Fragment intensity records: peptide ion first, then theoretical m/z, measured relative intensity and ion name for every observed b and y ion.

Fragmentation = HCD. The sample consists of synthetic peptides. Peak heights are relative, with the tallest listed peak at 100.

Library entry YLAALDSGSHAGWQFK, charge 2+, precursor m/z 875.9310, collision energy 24
'147.113': 8 <y1>
'277.155': 29 <b2>
'294.181': 22 <y2>
'348.192': 41 <b3>
'419.229': 37 <b4>
'422.240': 15 <y3>
'532.313': 14 <b5>
'552.765': 3 <y10++>
'608.319': 8 <y4>
'610.278': 5 <y11++>
'647.340': 18 <b6>
'665.341': 24 <y5>
'666.820': 15 <y12++>
'702.339': 45 <y13++>
'729.344': 9 <b14++>
'734.372': 6 <b7>
'736.378': 17 <y6>
'737.857': 100 <y14++>
'791.393': 4 <b8>
'794.399': 14 <y15++>
'802.878': 7 <b15++>
'873.437': 15 <y7>
'878.425': 3 <b9>
'960.469': 10 <y8>
'1015.484': 12 <b10>
'1017.490': 20 <y9>
'1086.521': 15 <b11>
'1104.522': 45 <y10>
'1143.543': 7 <b12>
'1219.549': 61 <y11>
'1329.622': 14 <b13>
'1332.633': 32 <y12>
'1403.670': 16 <y13>
'1457.681': 15 <b14>
'1474.707': 17 <y14>
'1604.749': 6 <b15>

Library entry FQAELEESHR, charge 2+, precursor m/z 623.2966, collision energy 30
'175.119': 10 <y1>
'276.134': 53 <b2>
'312.178': 4 <y2>
'329.151': 2 <y5++>
'347.171': 14 <b3>
'385.693': 2 <y6++>
'399.210': 10 <y3>
'450.215': 1 <y7++>
'476.214': 5 <b4>
'485.733': 7 <y8++>
'528.253': 14 <y4>
'549.762': 6 <y9++>
'589.298': 1 <b5>
'657.295': 24 <y5>
'718.341': 1 <b6>
'770.379': 30 <y6>
'847.383': 1 <b7>
'899.422': 27 <y7>
'970.459': 100 <y8>
'1071.474': 1 <b9>
'1098.517': 2 <y9>

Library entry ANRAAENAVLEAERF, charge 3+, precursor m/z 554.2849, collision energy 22
'166.086': 5 <y1>
'186.087': 2 <b2>
'307.156': 1 <b6++>
'322.187': 5 <y2>
'326.158': 2 <y5++>
'364.178': 12 <b7++>
'382.701': 35 <y6++>
'399.696': 83 <b8++>
'413.226': 1 <b4>
'432.235': 8 <y7++>
'449.230': 51 <b9++>
'451.230': 13 <y3>
'467.753': 1 <y8++>
'484.263': 3 <b5>
'505.773': 15 <b10++>
'522.267': 42 <y4>
'524.775': 1 <y9++>
'570.294': 9 <b11++>
'605.812': 2 <b12++>
'613.305': 6 <b6>
'651.310': 66 <y5>
'670.334': 1 <b13++>
'727.348': 7 <b7>
'748.384': 7 <b14++>
'764.394': 100 <y6>
'798.385': 54 <b8>
'863.462': 12 <y7>
'897.454': 34 <b9>
'934.499': 1 <y8>
'1010.538': 3 <b10>

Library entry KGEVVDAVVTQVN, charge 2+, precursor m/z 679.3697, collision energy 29
'133.061': 43 <y1>
'186.124': 1 <b2>
'232.129': 52 <y2>
'315.166': 2 <b3>
'350.187': 4 <b7++>
'360.188': 8 <y3>
'399.721': 16 <b8++>
'414.235': 7 <b4>
'449.256': 25 <b9++>
'461.235': 11 <y4>
'499.779': 33 <b10++>
'513.303': 15 <b5>
'560.304': 5 <y5>
'563.809': 7 <b11++>
'613.343': 14 <b12++>
'628.330': 9 <b6>
'659.372': 1 <y6>
'699.367': 28 <b7>
'798.436': 100 <b8>
'897.504': 84 <b9>
'998.552': 19 <b10>
'1126.610': 49 <b11>
'1225.679': 6 <b12>

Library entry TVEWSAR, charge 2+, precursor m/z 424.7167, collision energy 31
'175.119': 22 <y1>
'201.123': 24 <b2>
'333.188': 17 <y3>
'519.267': 35 <y4>
'648.310': 100 <y5>

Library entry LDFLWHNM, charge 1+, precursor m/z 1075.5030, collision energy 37
'229.118': 44 <b2>
'264.101': 16 <y2>
'376.187': 100 <b3>
'401.160': 41 <y3>
'489.271': 13 <b4>
'675.350': 10 <b5>

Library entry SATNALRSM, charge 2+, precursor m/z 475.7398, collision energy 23
'150.058': 15 <y1>
'159.076': 43 <b2>
'237.090': 22 <y2>
'260.124': 22 <b3>
'289.160': 6 <y5++>
'393.191': 34 <y3>
'396.705': 100 <y7++>
'401.214': 7 <b8++>
'445.204': 27 <b5>
'506.276': 77 <y4>
'577.313': 55 <y5>
'691.356': 78 <y6>
'714.389': 22 <b7>
'792.403': 85 <y7>
'801.421': 9 <b8>

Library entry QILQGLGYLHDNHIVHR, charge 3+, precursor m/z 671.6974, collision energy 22
'175.119': 4 <y1>
'242.150': 34 <b2>
'312.178': 1 <y2>
'355.234': 15 <b3>
'388.220': 3 <y6++>
'411.246': 4 <y3>
'445.733': 3 <y7++>
'483.293': 4 <b4>
'514.263': 6 <y8++>
'562.317': 1 <b10++>
'570.805': 5 <y9++>
'652.336': 10 <y10++>
'680.847': 46 <y11++>
'737.389': 10 <y12++>
'745.381': 2 <b13++>
'765.900': 74 <y13++>
'775.432': 2 <y6>
'801.923': 1 <b14++>
'829.929': 35 <y14++>
'886.471': 100 <y15++>
'890.459': 2 <y7>
'919.987': 2 <b16++>
'943.013': 4 <y16++>
'1027.518': 1 <y8>